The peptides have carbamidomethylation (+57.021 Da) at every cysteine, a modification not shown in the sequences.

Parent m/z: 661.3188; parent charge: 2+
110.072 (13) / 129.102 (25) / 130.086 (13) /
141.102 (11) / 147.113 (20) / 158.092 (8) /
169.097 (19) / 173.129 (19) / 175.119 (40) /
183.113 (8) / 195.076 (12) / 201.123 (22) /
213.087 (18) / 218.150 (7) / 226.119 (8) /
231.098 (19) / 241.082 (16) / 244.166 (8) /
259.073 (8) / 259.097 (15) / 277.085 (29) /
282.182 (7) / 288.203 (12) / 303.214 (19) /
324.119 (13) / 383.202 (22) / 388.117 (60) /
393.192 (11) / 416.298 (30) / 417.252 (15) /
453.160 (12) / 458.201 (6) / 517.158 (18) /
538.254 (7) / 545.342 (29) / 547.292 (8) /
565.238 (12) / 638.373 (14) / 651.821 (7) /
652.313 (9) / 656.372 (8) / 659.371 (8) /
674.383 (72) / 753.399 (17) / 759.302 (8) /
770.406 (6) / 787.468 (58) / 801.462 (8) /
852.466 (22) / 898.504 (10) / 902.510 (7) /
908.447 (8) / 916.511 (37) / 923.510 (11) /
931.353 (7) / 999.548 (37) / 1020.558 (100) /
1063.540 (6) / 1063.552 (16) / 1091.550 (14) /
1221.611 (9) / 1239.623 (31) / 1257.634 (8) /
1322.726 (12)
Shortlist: {"EEM[Oxidation]ELEEIRK": "50%", "EEM[Oxidation]ELEELRK": "50%"}
Measured neutral mass: 1320.623 Da
Interpreted peaks, taking the likeliest candidate:
y1-H2O 129.102
y1-NH3 130.086
y1 147.113
a2 231.098
b2-H2O 241.082
y2 303.214
b3-H2O 388.117
y3 416.298
b4-H2O 517.158
y4 545.342
precursor-H2O 2+ 652.313
y5-H2O 656.372
y5 674.383
y6 787.468
y7-H2O 898.504
y7 916.511
y8-CH4SO 999.548
y8 1063.540

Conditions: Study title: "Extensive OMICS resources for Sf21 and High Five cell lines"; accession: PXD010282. Species listed for the study: Spodoptera frugiperda and Trichoplusia ni. The sample: strain: Sf21; material: cells; extract: tryptic peptides, high pH reversed-phase prefractionated; method: MaxQuant Andromeda peak list, HCD FTMS. The protein sample was treated with trypsin for digestion. The software merged each recognised isotope cluster into one peak at charge 1.